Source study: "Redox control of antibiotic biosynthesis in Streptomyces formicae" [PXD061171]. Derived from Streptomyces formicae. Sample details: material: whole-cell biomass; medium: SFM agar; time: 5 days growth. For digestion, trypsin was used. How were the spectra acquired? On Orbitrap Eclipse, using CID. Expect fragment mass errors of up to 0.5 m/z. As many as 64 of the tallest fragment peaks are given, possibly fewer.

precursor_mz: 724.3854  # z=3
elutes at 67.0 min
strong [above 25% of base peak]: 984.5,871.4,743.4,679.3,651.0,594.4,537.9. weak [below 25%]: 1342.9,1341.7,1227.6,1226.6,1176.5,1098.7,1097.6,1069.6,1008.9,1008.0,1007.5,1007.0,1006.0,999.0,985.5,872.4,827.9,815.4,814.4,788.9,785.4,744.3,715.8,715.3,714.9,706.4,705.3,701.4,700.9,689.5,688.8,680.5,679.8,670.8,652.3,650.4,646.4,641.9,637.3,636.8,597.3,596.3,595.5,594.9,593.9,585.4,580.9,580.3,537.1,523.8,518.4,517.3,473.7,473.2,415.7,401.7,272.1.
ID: [TMTpro]-GSFPHDELIGAPEGSVVR, probability 0.99
Mods: a TMTpro tag on the N-terminus
Chemical formula: C90[13C]7H152N24[15N]2O30
Mass error: +0.0 ppm
Share of listed intensity explained: 79%
Cleavages seen: 11 of 17
Ions assigned:
517.3	y5
646.4	y6
743.4	y7
814.4	y8
871.4	y9
984.5	y10
1097.6	y11
1226.6	y12
1341.7	y13
596.3	b3
415.7	b5(2+)
473.2	b6(2+)
537.9	b7(2+)
594.4	b8(2+)
651.0	b9(2+)
679.3	b10(2+)
714.9	b11(2+)
827.9	b13(2+)
999.0	b17(2+)
641.9	b9-18(2+)
518.4	y5 13C
597.3	b3 13C
744.3	y7 13C
815.4	y8 13C
872.4	y9 13C
985.5	y10 13C
1098.7	y11 13C
1227.6	y12 13C
1342.9	y13 13C